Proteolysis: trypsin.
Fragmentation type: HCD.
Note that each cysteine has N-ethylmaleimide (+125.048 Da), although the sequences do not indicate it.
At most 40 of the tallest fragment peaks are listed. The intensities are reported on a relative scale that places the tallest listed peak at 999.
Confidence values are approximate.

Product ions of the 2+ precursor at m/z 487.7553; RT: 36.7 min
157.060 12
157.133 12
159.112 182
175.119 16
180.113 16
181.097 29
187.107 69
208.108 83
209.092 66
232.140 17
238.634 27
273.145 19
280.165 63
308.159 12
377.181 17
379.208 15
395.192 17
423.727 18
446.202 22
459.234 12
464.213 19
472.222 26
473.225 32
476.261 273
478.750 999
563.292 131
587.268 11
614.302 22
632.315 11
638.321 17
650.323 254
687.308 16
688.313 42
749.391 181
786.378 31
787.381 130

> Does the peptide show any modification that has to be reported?
No, none.

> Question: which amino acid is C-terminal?
Residue: arginine (R).

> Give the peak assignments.
175.119 -> y1, 232.140 -> y2, 379.208 -> y3, 476.261 -> y4, 238.634 -> y4²⁺, 563.292 -> y5, 650.323 -> y6, 749.391 -> y7, 423.727 -> y8²⁺, 459.234 -> y4-NH3, 273.145 -> y5-H2O²⁺, 632.315 -> y6-H2O, 208.108 -> b2-H2O, 209.092 -> b2-NH3, 308.159 -> b3-NH3, 395.192 -> b4-NH3, 478.750 -> precursor-H2O²⁺, 159.112 -> int VS-CO, 187.107 -> int VS

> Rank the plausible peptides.
QPVSSPFGR, secure, 99%

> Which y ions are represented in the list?
y1, y2, y3, y4, y5, y6, y7 and y8.